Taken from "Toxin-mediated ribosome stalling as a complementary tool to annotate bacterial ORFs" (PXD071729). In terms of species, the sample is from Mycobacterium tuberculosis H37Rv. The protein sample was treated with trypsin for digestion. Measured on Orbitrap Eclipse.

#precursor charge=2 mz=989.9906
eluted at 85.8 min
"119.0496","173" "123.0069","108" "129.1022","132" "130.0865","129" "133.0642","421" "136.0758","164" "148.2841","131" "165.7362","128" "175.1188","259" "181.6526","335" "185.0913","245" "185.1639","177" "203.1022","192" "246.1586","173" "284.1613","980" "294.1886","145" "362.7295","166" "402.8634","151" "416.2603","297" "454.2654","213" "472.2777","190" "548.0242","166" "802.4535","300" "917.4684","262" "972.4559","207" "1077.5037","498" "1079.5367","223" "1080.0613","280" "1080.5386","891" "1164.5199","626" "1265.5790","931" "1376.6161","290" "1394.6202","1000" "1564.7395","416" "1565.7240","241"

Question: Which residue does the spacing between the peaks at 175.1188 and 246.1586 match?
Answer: The interval measures 71.0398 and matches alanine (A), residue mass 71.0371.

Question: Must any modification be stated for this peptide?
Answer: Yes, this peptide carries carbamidomethylation on C10.

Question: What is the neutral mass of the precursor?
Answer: It is 1977.967 Da, since (m/z − 1.00728) × 2 gives that value.

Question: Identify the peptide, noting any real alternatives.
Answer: TTVLGIETSC[Carbamidomethyl]DETGVGIAR
Match confidence: 99%

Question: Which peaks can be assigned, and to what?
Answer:
m/z 175.1188: y1
m/z 246.1586: y2
m/z 416.2603: y4
m/z 802.4535: y8
m/z 917.4684: y9
m/z 1077.5037: y10
m/z 1164.5199: y11
m/z 1265.5790: y12
m/z 1394.6202: y13
m/z 1564.7395: y15
m/z 203.1022: b2
m/z 472.2777: b5
m/z 1376.6161: y13-H2O
m/z 185.0913: b2-H2O
m/z 284.1613: b3-H2O
m/z 454.2654: b5-H2O

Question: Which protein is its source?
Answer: tRNA N6-adenosine threonylcarbamoyltransferase (tsaD, P9WHT7), residues 2 to 20.

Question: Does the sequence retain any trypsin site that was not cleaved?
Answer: It has none.